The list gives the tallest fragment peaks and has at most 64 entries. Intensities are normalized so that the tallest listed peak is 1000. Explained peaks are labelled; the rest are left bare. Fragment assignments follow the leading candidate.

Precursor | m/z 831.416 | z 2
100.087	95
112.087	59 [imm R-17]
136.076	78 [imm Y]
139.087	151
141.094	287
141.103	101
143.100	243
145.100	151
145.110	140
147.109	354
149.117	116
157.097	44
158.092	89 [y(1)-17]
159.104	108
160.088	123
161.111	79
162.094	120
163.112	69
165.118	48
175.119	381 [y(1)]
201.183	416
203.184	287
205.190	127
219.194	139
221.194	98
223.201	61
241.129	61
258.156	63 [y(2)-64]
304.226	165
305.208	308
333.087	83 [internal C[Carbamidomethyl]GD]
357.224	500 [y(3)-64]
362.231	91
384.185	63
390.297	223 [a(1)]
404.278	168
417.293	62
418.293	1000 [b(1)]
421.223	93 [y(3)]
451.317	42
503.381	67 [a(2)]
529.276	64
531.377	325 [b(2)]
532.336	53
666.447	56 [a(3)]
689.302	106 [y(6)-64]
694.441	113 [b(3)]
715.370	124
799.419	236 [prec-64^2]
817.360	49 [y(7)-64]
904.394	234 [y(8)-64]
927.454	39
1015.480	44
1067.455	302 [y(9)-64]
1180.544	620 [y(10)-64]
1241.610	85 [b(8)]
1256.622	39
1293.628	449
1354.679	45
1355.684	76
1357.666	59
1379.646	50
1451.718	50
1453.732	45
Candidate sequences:
1. [iTRAQ8plex]-ILYSQC[Carbamidomethyl]GDVM[Oxidation]R, probability 0.99
Elemental formula: C63[13C]7H116N19[15N]O22S2
Monoisotopic mass: 1660.8220 Da
Share of listed intensity explained: 47%
Cleavages seen: 5 of 10
Measured neutral mass: 1660.817 Da

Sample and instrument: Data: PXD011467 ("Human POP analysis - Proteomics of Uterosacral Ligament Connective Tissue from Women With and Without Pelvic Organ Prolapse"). The sample derives from Homo sapiens. Experimental condition: material: uterosacral ligament connective tissue. Digest: trypsin. Acquisition instrument: Q Exactive.